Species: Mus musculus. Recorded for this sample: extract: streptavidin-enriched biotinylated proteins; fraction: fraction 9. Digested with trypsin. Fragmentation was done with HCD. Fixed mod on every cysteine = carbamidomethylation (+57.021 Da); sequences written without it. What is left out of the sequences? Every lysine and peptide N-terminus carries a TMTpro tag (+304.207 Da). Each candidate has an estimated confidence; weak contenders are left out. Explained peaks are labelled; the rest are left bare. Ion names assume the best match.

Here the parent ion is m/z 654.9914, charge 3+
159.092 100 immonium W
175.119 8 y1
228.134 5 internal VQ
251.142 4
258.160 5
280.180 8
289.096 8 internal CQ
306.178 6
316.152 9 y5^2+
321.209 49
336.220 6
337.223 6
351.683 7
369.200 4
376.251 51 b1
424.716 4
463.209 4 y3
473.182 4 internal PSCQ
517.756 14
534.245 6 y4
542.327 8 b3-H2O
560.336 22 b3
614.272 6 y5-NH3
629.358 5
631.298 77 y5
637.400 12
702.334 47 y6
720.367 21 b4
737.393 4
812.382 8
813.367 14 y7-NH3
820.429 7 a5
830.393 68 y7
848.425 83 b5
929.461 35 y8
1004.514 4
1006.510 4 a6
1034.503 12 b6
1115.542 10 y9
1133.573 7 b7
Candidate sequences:
* APSCQWVQAPACQR, probability 99%
PTMs: only the fixed ones | Formula: C77[13C]7H132N24[15N]2O24S2 | Backbone bonds with an ion: 11 of 13 | Precursor neutral mass: 1961.952 Da | Order not shown by the fragments: P2-S3, C12-Q13